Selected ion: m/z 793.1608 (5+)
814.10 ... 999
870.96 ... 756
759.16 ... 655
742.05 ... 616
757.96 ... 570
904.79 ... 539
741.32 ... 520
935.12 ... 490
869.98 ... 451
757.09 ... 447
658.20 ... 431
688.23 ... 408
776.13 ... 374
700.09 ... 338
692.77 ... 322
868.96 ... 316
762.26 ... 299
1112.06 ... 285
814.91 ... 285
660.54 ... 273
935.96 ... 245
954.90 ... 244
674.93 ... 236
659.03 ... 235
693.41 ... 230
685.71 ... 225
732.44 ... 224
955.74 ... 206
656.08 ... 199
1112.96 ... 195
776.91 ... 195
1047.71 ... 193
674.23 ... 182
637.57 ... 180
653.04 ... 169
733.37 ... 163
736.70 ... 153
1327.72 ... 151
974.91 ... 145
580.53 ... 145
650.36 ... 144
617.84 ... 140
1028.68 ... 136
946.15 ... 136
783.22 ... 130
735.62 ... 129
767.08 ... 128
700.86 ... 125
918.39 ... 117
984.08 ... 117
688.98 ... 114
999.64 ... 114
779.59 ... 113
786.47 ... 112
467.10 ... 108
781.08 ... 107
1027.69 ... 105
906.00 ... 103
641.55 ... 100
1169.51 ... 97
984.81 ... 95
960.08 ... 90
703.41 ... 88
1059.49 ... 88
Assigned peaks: 674.23 y5+; 700.09 y12++; 732.44 b11++; 776.13 b12++; 779.59 b20+++; 786.47 y6-NH3+; 814.10 y14++; 868.96 b14++; 904.79 b15++; 935.12 y16++; 954.90 b16++; 1027.69 y18++; 1047.71 b18++; 1112.06 b19++
Peptide: (cam)-HEIDSYDDRFQSADATGQELLDGNHEASEEIREK (unlikely) or H(cam)EIDSYDDRFQSADATGQELLDGNHEASEEIREK (unlikely)
Observed mass: 3960.768 Da

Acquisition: The proteins had been digested by trypsin. Fragmentation = CID. Fragments were measured at unit resolution, so match them within 0.5 m/z.